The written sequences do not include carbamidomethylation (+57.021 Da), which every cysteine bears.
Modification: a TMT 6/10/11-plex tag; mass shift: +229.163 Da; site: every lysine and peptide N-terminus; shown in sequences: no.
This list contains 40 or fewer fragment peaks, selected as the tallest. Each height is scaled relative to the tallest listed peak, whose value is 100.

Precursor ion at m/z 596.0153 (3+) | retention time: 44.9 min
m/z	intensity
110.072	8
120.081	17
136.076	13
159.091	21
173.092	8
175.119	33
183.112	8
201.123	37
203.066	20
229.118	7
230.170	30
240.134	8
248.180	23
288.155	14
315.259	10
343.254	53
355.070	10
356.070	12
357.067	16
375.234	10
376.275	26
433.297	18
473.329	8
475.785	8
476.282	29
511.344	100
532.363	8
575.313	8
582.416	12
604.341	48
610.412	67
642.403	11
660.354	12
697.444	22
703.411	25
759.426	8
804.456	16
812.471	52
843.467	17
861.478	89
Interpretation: LPAVSN[Deamidated]LGTVQTSIR [0.99]
Chemical formula: C75[13C]4H137N20[15N]O25; Calculated monoisotopic mass: 1785.0199 Da; Intensity explained: 73%; Neutral mass: 1785.024 Da; Order not fixed by the main ion series: P2-A3, S13-I14
Ion assignments: 511.344 is b3, 861.478 is y8, 610.412 is b4, 343.254 is b1, 812.471 is b6, 604.341 is y5, 201.123 is internal TV, 175.119 is y1, 230.170 is cleaved tag, 476.282 is y4, 703.411 is y6, 697.444 is b5, 203.066 is internal SN[Deamidated], 843.467 is y8-H2O, 804.456 is y7, 582.416 is a4, 315.259 is a1, 375.234 is y3, 183.112 is internal TV-H2O, 229.118 is internal N[Deamidated]L

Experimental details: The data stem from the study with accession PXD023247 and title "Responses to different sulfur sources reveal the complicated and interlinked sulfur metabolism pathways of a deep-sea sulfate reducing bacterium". The material is from Oceanidesulfovibrio marinus. Proteins were cut into peptides with trypsin. Instrument: Q Exactive Plus, HCD.